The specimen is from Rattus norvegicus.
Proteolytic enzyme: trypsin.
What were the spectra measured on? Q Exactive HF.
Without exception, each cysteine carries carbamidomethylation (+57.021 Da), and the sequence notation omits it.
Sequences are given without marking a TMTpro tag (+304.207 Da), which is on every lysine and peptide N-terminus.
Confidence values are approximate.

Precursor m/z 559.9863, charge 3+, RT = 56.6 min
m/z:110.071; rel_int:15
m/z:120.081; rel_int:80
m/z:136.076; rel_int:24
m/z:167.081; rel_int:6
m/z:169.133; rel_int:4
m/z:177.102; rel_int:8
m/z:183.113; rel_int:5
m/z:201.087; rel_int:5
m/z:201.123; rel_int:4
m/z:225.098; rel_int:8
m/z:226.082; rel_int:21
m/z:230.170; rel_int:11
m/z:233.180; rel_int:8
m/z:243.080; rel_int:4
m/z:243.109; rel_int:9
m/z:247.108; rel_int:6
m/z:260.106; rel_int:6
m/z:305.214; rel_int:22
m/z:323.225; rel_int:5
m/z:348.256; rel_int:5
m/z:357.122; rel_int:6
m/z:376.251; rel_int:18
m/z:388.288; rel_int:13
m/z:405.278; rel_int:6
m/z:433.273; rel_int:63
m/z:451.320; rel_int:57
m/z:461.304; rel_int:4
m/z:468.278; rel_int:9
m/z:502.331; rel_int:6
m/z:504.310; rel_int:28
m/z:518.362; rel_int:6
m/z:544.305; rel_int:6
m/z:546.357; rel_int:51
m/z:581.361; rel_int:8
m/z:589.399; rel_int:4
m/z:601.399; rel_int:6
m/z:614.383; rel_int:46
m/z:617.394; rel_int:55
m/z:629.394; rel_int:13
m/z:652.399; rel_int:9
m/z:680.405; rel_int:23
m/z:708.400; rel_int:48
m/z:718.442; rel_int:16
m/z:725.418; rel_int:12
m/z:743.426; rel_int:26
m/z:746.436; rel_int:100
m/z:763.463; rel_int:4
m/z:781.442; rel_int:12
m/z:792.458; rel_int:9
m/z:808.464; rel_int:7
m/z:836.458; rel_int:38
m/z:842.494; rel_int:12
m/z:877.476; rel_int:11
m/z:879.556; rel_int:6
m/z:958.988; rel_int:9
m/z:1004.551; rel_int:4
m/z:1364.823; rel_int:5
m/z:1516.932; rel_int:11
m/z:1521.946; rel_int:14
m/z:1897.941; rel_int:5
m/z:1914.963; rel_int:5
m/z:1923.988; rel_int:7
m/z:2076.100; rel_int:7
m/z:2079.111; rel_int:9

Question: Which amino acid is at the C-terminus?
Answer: Lysine, K.

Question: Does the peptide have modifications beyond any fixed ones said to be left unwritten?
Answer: The answer is no.

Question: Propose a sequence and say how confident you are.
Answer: AQGFQVEYK
Probability correct: 0.99

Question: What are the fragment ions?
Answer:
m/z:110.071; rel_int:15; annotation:none
m/z:120.081; rel_int:80; annotation:imm(F)
m/z:136.076; rel_int:24; annotation:imm(Y)
m/z:167.081; rel_int:6; annotation:none
m/z:169.133; rel_int:4; annotation:none
m/z:177.102; rel_int:8; annotation:none
m/z:183.113; rel_int:5; annotation:none
m/z:201.087; rel_int:5; annotation:none
m/z:201.123; rel_int:4; annotation:none
m/z:225.098; rel_int:8; annotation:none
m/z:226.082; rel_int:21; annotation:none
m/z:230.170; rel_int:11; annotation:none
m/z:233.180; rel_int:8; annotation:none
m/z:243.080; rel_int:4; annotation:none
m/z:243.109; rel_int:9; annotation:none
m/z:247.108; rel_int:6; annotation:none
m/z:260.106; rel_int:6; annotation:none
m/z:305.214; rel_int:22; annotation:cleaved tag
m/z:323.225; rel_int:5; annotation:none
m/z:348.256; rel_int:5; annotation:a1
m/z:357.122; rel_int:6; annotation:none
m/z:376.251; rel_int:18; annotation:b1
m/z:388.288; rel_int:13; annotation:none
m/z:405.278; rel_int:6; annotation:none
m/z:433.273; rel_int:63; annotation:none
m/z:451.320; rel_int:57; annotation:y1
m/z:461.304; rel_int:4; annotation:none
m/z:468.278; rel_int:9; annotation:none
m/z:502.331; rel_int:6; annotation:none
m/z:504.310; rel_int:28; annotation:b2
m/z:518.362; rel_int:6; annotation:none
m/z:544.305; rel_int:6; annotation:b3-17
m/z:546.357; rel_int:51; annotation:none
m/z:581.361; rel_int:8; annotation:none
m/z:589.399; rel_int:4; annotation:none
m/z:601.399; rel_int:6; annotation:none
m/z:614.383; rel_int:46; annotation:y2
m/z:617.394; rel_int:55; annotation:none
m/z:629.394; rel_int:13; annotation:none
m/z:652.399; rel_int:9; annotation:none
m/z:680.405; rel_int:23; annotation:a4
m/z:708.400; rel_int:48; annotation:b4
m/z:718.442; rel_int:16; annotation:none
m/z:725.418; rel_int:12; annotation:y3-18
m/z:743.426; rel_int:26; annotation:y3
m/z:746.436; rel_int:100; annotation:none
m/z:763.463; rel_int:4; annotation:none
m/z:781.442; rel_int:12; annotation:none
m/z:792.458; rel_int:9; annotation:none
m/z:808.464; rel_int:7; annotation:a5
m/z:836.458; rel_int:38; annotation:b5
m/z:842.494; rel_int:12; annotation:y4
m/z:877.476; rel_int:11; annotation:none
m/z:879.556; rel_int:6; annotation:none
m/z:958.988; rel_int:9; annotation:none
m/z:1004.551; rel_int:4; annotation:none
m/z:1364.823; rel_int:5; annotation:none
m/z:1516.932; rel_int:11; annotation:none
m/z:1521.946; rel_int:14; annotation:none
m/z:1897.941; rel_int:5; annotation:none
m/z:1914.963; rel_int:5; annotation:none
m/z:1923.988; rel_int:7; annotation:none
m/z:2076.100; rel_int:7; annotation:none
m/z:2079.111; rel_int:9; annotation:none

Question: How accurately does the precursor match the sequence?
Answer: Expected m/z 559.9867; deviation -0.7 ppm.

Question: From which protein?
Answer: Double-stranded RNA-binding protein Staufen homolog 1 (Stau1, Q66HP4), residues 476 to 484.